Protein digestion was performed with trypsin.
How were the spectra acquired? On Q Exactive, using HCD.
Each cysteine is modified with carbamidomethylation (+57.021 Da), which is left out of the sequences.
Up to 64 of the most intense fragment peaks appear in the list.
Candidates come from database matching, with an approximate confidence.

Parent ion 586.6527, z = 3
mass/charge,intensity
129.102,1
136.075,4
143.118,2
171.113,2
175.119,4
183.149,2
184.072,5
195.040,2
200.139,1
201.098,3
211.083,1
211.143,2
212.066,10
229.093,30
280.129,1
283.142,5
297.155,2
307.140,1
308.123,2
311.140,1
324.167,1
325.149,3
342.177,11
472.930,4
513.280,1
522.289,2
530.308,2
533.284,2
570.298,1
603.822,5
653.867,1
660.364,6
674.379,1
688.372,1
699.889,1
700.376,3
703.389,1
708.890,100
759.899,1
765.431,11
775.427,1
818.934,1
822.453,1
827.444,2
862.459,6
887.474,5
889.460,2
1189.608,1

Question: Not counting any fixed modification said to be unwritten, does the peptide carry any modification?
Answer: Modifications to report: none.

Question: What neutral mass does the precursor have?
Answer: Subtract 1.00728 from the m/z and multiply the result by 3: 1756.936 Da.

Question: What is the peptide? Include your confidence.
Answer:
- NNLPLYRPGISPNFR (very strong)

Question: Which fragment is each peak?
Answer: 175.119 (y1), 533.284 (y4), 887.474 (y8), 522.289 (y9²⁺), 603.822 (y10²⁺), 660.364 (y11²⁺), 708.890 (y12²⁺), 472.930 (y12³⁺), 765.431 (y13²⁺), 822.453 (y14²⁺), 229.093 (b2), 342.177 (b3), 513.280 (b9²⁺), 1189.608 (y10-NH3), 699.889 (y12-H2O²⁺), 700.376 (y12-NH3²⁺), 211.083 (b2-H2O), 212.066 (b2-NH3), 324.167 (b3-H2O), 325.149 (b3-NH3), 201.098 (a2), 143.118 (int GI-CO), 171.113 (int GI), 183.149 (int LP-CO), 211.143 (int LP), 530.308 (int PLYR), 136.075 (Imm-Y)